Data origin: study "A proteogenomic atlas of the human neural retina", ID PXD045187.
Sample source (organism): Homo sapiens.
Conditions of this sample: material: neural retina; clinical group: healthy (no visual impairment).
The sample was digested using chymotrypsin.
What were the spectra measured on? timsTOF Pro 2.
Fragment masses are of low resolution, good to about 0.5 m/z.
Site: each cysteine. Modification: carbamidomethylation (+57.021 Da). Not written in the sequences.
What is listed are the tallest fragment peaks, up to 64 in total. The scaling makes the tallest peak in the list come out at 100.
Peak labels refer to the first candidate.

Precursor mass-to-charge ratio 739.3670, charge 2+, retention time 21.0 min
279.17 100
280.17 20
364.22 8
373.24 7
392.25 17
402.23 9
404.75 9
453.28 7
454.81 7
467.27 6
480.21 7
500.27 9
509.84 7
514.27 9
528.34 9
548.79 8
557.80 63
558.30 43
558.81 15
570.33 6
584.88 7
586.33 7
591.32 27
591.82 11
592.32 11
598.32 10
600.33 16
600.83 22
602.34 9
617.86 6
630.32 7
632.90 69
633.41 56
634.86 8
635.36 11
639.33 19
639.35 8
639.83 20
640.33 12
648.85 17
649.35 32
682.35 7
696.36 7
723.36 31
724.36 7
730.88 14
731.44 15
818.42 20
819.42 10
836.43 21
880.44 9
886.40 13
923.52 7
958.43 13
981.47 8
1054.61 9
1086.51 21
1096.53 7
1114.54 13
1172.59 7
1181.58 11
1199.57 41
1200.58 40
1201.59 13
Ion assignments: 279.17 y2+, 364.22 b3+, 392.25 y3+, 557.80 y10++, 570.33 a5+, 598.32 b5+, 600.33 b11++, 630.32 y11-H2O++, 635.36 y5+, 639.33 y11++, 648.85 b12++, 880.44 y8+, 958.43 b9+, 1086.51 b10+, 1096.53 y10-H2O+, 1114.54 y10+, 1181.58 b11-H2O+, 1199.57 b11+
ID: SIYPHGSTDKLPY
P(correct): 99%
Other contenders: n/a
Molecular formula: C68H100N16O21; Precursor error: -3.7 ppm; Share of listed intensity explained: 36%; Bond coverage: 8 of 12; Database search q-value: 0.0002; Source protein: Proteasome subunit beta type-7 (PSMB7, Q99436); Organism: Homo sapiens; Observed mass: 1476.719 Da